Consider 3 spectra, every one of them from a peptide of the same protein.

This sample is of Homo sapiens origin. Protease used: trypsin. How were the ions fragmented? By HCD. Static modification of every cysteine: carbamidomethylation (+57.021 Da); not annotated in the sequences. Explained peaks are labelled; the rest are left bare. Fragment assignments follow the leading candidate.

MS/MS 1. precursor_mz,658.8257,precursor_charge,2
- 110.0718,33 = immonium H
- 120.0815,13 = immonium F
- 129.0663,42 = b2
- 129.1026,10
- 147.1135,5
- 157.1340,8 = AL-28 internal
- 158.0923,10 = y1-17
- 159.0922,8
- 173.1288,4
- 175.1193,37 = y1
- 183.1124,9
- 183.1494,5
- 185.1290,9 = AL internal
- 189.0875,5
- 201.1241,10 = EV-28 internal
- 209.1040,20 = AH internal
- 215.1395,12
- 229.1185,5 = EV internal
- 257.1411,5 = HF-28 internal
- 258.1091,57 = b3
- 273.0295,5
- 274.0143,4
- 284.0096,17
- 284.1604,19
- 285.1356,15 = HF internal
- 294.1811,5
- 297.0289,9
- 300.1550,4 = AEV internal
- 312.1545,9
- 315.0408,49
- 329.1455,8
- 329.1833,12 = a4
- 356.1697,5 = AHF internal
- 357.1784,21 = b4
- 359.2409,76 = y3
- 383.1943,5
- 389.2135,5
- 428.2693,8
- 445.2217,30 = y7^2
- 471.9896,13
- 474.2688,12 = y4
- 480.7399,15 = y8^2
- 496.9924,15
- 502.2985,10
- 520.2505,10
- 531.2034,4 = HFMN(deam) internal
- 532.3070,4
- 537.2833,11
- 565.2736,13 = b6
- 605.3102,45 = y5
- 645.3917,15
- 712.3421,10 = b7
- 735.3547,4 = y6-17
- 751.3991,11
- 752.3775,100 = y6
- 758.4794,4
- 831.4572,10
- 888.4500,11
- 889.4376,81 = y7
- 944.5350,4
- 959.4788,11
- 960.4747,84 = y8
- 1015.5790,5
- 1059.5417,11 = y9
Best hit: GAEVAHFMN(deam)ALR (99%)

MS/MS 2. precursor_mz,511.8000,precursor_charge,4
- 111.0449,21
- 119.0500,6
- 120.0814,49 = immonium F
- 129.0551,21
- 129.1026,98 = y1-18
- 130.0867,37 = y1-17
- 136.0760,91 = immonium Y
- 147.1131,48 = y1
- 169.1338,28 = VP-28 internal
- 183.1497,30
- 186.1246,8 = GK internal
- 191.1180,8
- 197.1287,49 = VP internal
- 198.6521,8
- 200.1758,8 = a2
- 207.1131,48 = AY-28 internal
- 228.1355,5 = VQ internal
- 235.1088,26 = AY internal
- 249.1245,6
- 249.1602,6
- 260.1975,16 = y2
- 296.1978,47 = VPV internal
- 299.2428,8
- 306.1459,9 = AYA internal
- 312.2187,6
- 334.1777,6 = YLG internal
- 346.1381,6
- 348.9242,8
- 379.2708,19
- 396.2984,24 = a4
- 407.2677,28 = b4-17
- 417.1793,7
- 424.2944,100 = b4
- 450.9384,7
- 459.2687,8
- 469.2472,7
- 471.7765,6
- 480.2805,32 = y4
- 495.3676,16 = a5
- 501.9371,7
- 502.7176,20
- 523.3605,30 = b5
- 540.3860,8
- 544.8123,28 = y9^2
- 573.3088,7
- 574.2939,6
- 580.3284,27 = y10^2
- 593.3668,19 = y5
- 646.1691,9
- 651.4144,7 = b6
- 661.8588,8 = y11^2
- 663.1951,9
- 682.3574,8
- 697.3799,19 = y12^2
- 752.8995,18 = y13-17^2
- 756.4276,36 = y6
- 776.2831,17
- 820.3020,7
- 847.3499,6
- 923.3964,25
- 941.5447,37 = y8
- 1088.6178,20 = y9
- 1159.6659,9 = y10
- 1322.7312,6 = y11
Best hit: KVPVVQAYAFGKYLGYLK (90%)

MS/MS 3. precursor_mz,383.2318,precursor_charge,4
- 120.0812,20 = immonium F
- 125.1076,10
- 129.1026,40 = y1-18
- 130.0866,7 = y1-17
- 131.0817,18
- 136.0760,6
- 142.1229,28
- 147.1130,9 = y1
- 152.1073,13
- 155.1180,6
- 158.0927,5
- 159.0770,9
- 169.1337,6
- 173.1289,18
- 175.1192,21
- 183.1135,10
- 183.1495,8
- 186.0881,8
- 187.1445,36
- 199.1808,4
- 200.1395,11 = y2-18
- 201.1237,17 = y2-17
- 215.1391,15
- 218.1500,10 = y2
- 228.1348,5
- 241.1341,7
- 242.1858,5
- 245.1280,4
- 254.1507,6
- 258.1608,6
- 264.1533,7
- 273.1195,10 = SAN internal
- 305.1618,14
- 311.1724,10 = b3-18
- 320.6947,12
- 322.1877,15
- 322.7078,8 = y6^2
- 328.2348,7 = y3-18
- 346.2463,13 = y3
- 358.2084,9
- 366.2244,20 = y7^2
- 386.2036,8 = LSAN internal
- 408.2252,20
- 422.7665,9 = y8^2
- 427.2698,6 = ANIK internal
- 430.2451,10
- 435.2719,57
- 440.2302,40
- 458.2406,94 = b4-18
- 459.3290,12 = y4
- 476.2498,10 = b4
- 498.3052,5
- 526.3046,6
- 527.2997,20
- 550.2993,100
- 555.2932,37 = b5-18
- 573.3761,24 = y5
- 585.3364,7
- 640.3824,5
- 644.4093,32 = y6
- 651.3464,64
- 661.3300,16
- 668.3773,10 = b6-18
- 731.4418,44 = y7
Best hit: EAKFPILSANIKAK (99%)

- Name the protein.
  5'-nucleotidase (NT5E, P21589).

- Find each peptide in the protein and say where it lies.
  GAEVAHFMNALR (98-109), EAKFPILSANIKAK (134-147), KVPVVQAYAFGKYLGYLK (274-291).

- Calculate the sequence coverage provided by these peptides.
  44 of 574 amino acid residues (8%).